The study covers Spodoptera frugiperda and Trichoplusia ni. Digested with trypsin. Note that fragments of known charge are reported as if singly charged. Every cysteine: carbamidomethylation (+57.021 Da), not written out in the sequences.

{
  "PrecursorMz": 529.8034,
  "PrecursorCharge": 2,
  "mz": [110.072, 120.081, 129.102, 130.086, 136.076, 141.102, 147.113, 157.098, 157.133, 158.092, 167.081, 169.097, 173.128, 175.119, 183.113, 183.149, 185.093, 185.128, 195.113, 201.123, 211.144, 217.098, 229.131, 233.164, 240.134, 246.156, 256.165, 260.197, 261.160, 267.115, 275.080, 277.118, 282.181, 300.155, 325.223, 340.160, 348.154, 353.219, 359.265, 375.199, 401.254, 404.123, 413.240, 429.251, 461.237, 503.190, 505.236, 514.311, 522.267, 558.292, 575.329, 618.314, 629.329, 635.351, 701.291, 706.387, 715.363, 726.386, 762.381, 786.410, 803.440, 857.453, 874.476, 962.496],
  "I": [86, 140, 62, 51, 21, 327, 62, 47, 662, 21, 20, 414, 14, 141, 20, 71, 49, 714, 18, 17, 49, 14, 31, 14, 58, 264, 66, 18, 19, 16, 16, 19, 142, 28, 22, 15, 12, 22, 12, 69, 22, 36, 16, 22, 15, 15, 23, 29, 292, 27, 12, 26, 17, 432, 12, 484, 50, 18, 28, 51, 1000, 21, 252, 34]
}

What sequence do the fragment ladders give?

With m/z 529.8034 and charge 2+, the precursor has a neutral mass of 1057.592 Da.

With water plus a proton (19.018) as the starting point, the y ladder from the C-terminus reads:
y1 175.119: +156.101 = R
y2 246.156: +71.037 = A
y3 375.199: +129.043 = E
y4 522.267: +147.068 = F
y5 635.351: +113.084 = L/I
y6 706.387: +71.036 = A
y7 803.440: +97.053 = P
y8 874.476: +71.036 = A
Difference between MH+ and the last y ion: 184.12 = a mass that would fit A + L/I

b series, N-terminal residue first, counted from a proton (1.007):
b2 185.128: +184.121 = a mass that would fit A + L/I
b3 256.165: +71.037 = A
b4 353.219: +97.054 = P

These steps get as far as [184.121 Da]APALFEAR, leaving the gaps open. Mass does not tell L from I, so L stands for either.

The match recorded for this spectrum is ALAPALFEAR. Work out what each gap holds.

184.121: AL, 184.121 by calculation
Calculated mass 1057.592 Da; observed 1057.592 Da.

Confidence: almost certain
Fragment annotation: 175.119 is y1, 246.156 is y2, 375.199 is y3, 522.267 is y4, 635.351 is y5, 706.387 is y6, 803.440 is y7, 874.476 is y8, 185.128 is b2, 256.165 is b3, 353.219 is b4, 158.092 is y1-NH3, 229.131 is y2-NH3, 505.236 is y4-NH3, 786.410 is y7-NH3, 857.453 is y8-NH3, 157.133 is a2, 325.223 is a4, 141.102 is int. AP-CO, 169.097 is int. AP, 233.164 is int. LF-CO, 240.134 is int. APA, 261.160 is int. LF, 277.118 is int. FE, 282.181 is int. LAP, 348.154 is int. FEA, 429.251 is int. PALF, 461.237 is int. ALFE, 558.292 is int. PALFE, 629.329 is int. PALFEA, 120.081 is immonium F